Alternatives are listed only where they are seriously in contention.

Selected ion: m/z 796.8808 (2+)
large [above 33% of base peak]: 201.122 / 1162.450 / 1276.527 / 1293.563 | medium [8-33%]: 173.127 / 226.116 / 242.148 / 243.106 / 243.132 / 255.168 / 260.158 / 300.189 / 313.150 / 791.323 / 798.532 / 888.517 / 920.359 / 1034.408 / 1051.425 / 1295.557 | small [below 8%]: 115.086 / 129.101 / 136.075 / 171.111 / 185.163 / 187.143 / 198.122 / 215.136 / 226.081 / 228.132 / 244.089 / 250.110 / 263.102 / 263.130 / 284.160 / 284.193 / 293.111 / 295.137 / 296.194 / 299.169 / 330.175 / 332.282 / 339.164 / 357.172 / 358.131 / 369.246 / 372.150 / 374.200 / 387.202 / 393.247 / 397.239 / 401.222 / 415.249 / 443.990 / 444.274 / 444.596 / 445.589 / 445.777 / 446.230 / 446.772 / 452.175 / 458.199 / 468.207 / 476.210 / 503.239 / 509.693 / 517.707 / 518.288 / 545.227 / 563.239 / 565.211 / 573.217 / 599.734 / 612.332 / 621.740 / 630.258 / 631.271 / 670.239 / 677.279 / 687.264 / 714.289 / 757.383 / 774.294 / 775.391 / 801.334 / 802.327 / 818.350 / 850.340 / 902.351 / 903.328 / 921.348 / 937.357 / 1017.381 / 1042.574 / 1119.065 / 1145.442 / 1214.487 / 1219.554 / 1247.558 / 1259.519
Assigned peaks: 260.158 -> y2; 374.200 -> y3; 503.239 -> y4; 818.350 -> y7; 1293.563 -> y11; 201.122 -> b2; 300.189 -> b3; 397.239 -> b4; 612.332 -> b6; 775.391 -> b7; 1219.554 -> b11; 242.148 -> y2-H2O; 243.132 -> y2-NH3; 357.172 -> y3-NH3; 714.289 -> y6-NH3; 801.334 -> y7-NH3; 1051.425 -> y9-NH3; 1276.527 -> y11-NH3; 757.383 -> b7-H2O; 173.127 -> a2; 369.246 -> a4; 198.122 -> PQ-CO internal; 226.081 -> NE-H2O internal; 226.116 -> PQ internal; 243.106 -> NQ internal; 244.089 -> NE internal; 295.137 -> PQS-H2O internal; 313.150 -> PQS internal; 358.131 -> NNE internal; 372.150 -> ENQ internal; 452.175 -> SYSN internal; 476.210 -> PQSY internal; 563.239 -> PQSYS internal; 677.279 -> PQSYSN internal; 136.075 -> Imm-Y
Best hit: SLVPQSYSNNENQI
Confidence in the match: confident
Other candidates: none found
Mods: none
Chemical formula: C67H105N19O26
Theoretical neutral mass: 1591.7478 Da
Mass error: -0.5 ppm
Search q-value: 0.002
Source protein: Neuropeptide-Like Protein (nlp-10, Q20114)
Location: 104-117
Protein's organism: Caenorhabditis elegans
Order taken from the database: S1-L2, Q5-S6, S8-N10, Q13-I14

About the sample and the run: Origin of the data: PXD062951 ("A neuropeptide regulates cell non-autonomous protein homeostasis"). The sample originates from Caenorhabditis elegans. Recorded for this sample: material: whole worms (adult hermaphrodites); time: day 2 of adulthood; medium: liquid culture with E. coli OP50; extract: methanol/water/acetic acid peptide extract, delipidated, size-excluded, C18 desalted. No protease digestion was performed before the peptides were measured. Tandem mass spectra were obtained on Q Exactive.